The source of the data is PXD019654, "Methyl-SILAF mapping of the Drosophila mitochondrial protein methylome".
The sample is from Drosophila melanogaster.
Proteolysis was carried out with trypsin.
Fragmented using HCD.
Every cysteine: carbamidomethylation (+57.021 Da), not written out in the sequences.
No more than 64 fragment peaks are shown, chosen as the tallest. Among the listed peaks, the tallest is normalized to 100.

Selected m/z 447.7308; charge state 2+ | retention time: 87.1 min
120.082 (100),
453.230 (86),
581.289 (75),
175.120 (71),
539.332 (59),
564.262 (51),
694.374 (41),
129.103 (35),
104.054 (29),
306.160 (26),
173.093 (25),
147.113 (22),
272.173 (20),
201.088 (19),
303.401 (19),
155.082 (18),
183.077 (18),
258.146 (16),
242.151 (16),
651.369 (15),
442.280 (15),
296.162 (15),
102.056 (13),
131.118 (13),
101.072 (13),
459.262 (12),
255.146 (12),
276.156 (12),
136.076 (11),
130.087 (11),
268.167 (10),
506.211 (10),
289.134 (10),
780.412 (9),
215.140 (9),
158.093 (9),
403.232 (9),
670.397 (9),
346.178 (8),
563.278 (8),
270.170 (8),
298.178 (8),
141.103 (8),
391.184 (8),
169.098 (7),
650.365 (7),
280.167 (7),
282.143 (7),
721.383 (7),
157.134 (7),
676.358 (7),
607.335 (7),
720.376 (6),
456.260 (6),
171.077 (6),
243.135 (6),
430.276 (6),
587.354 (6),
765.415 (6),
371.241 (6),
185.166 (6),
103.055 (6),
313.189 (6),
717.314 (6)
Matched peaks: 101.072 -> imm Q; 102.056 -> a1; 104.054 -> imm M; 120.082 -> imm F; 158.093 -> y1-NH3; 173.093 -> a2; 175.120 -> y1; 183.077 -> b2-H2O; 201.088 -> b2; 242.151 -> internal LQ; 289.134 -> y2-NH3; 296.162 -> b3-H2O; 306.160 -> y2; 313.189 -> internal ALQ; 453.230 -> y3; 563.278 -> y4-H2O; 564.262 -> y4-NH3; 581.289 -> y4; 694.374 -> y5; 765.415 -> y6
Sequence: EALQFMR, probability 0.99
Mods: none; Monoisotopic mass: 893.4429 Da; Error: +4.6 ppm; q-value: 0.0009; Precursor neutral mass: 893.447 Da